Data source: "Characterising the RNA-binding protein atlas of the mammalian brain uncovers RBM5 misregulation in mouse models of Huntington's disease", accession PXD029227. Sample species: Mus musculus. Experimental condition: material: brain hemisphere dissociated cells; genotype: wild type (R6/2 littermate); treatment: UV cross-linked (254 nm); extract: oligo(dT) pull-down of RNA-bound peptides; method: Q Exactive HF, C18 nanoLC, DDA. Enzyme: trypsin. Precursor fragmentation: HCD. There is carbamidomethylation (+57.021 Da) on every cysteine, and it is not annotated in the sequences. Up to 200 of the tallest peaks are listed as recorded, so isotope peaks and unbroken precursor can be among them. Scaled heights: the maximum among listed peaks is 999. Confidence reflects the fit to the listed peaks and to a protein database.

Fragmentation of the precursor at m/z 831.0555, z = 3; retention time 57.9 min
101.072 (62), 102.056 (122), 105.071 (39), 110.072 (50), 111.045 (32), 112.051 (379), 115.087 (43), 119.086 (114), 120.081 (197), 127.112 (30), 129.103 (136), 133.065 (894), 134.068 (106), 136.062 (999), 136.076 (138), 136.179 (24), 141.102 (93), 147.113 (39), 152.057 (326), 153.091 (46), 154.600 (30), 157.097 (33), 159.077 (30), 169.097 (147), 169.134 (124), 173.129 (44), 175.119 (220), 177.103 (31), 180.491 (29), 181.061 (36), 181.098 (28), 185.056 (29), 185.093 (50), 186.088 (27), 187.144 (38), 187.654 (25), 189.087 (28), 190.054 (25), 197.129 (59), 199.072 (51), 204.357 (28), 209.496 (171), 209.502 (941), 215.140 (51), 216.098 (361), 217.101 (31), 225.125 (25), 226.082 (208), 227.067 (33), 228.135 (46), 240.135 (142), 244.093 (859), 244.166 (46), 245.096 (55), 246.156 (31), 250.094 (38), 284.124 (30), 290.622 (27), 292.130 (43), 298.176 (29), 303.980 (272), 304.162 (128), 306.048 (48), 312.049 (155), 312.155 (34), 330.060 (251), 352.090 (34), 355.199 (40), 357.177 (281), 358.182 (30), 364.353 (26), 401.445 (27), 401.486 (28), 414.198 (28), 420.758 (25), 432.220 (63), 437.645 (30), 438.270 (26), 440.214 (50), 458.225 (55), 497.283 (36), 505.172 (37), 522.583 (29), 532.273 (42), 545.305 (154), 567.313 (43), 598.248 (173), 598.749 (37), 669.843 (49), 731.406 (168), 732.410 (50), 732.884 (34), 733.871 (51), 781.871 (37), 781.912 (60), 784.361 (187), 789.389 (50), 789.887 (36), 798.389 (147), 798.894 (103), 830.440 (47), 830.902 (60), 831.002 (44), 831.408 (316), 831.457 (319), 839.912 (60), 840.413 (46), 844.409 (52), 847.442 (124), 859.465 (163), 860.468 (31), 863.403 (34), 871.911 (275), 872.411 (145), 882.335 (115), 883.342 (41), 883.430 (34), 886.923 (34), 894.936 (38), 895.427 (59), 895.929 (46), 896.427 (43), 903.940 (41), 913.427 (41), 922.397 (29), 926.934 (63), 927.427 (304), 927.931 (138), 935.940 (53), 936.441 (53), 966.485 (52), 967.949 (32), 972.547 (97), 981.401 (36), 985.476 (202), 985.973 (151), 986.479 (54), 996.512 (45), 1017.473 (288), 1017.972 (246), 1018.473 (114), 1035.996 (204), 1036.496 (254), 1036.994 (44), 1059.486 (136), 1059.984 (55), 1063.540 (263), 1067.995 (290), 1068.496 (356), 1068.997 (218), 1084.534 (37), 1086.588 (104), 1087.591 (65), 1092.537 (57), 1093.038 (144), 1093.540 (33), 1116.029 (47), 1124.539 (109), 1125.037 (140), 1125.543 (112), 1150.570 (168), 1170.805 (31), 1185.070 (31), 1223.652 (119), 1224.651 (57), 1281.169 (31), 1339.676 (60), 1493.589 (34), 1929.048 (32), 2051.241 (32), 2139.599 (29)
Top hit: NELTYQM[Oxidation]EQDHNLQSVLQER (confidence 0.99)
PTMs: oxidation on M7; Chemical formula: C103H163N31O39S; Calculated mass: 2490.1445 Da; Precursor error: +0.1 ppm; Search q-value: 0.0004; Taxon: Mus musculus; Order taken from the database: N1-E2, S15-V16
Annotated peaks:
mz,ion
101.072,imm Q
102.056,imm E
110.072,imm H
136.076,imm Y
175.119,y1
216.098,a2
217.101,a2 13C
226.082,b2-H2O
227.067,b2-NH3
244.093,b2
245.096,b2 13C
304.162,y2
357.177,b3
358.182,b3 13C
432.220,y3
440.214,b4-H2O
458.225,b4
545.305,y4
669.843,y11++
731.406,y6
732.410,y6 13C
733.871,y12++
789.389,y13-H2O++
789.887,y13-H2O++ 13C
798.389,y13++
798.894,y13++ 13C
839.912,y14-CH4SO++
840.413,y14-CH4SO++ 13C
859.465,y7
860.468,y7 13C
863.403,y14-NH3++
871.911,y14++
872.411,y14++ 13C
903.940,y15-CH4SO++
926.934,y15-H2O++
927.427,y15-NH3++
927.931,y15-NH3++ 13C
935.940,y15++
936.441,y15++ 13C
972.547,y8
985.476,y16-CH4SO++
985.973,y16-CH4SO++ 13C
986.479,y16-CH4SO++ 13C2
1017.473,y16++
1017.972,y16++ 13C
1018.473,y16++ 13C2
1035.996,y17-CH4SO++
1036.496,y17-CH4SO++ 13C
1036.994,y17-CH4SO++ 13C2
1059.486,y17-NH3++
1059.984,y17-NH3++ 13C
1067.995,y17++
1068.496,y17++ 13C
1068.997,y17++ 13C2
1086.588,y9
1087.591,y9 13C
1092.537,y18-CH4SO++
1093.038,y18-CH4SO++ 13C
1093.540,y18-CH4SO++ 13C2
1116.029,y18-NH3++
1124.539,y18++
1125.037,y18++ 13C
1125.543,y18++ 13C2
1223.652,y10
1224.651,y10 13C